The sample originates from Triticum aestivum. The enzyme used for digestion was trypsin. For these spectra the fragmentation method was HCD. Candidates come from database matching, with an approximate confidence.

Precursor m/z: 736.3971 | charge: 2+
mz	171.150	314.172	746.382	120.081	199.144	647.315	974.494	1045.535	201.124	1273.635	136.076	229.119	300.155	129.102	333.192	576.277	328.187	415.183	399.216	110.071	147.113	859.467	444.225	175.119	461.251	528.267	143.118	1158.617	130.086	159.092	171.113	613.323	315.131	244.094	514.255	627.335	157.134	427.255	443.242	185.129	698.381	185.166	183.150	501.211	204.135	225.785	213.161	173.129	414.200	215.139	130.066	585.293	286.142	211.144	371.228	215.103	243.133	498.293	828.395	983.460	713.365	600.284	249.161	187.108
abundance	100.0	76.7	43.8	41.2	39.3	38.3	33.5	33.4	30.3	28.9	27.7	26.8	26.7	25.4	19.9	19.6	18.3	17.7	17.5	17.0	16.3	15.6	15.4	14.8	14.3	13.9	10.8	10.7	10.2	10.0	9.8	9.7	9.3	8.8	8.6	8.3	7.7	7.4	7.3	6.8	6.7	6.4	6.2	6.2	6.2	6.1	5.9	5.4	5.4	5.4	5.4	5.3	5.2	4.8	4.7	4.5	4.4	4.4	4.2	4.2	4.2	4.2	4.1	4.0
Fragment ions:
147.113  y1
333.192  y2
461.251  y3
576.277  y4
647.315  y5
746.382  y6
859.467  y7
974.494  y8
1045.535  y9
1158.617  y10
1273.635  y11
199.144  b2
314.172  b3
427.255  b4
498.293  b5
613.323  b6
129.102  y1-H2O
130.086  y1-NH3
443.242  y3-H2O
444.225  y3-NH3
171.150  a2
143.118  internal VA-CO
157.134  internal LA-CO
171.113  internal VA
185.129  internal LA
185.166  internal IV-CO
187.108  internal VD-CO
201.124  internal DL-CO
213.161  internal IV
215.103  internal VD
229.119  internal DL
244.094  internal DQ
286.142  internal VAD
300.155  internal DLA
315.131  internal ADQ
328.187  internal VDL
414.200  internal VADQ
415.183  internal DLAD
501.211  internal ADQW
159.092  imm(W)
Call: VVDLADIVADQWK
Posterior probability: 90%
Formula: C67H106N16O21; Calculated mass: 1470.7718 Da; Precursor mass error: +5.3 ppm; Bonds covered: 11 of 12; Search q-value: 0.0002; Protein: Glyceraldehyde-3-phosphate dehydrogenase (CFC21_017810, A0A9R1J303); Residues: 389-401; Species: Triticum aestivum; Observed mass: 1470.780 Da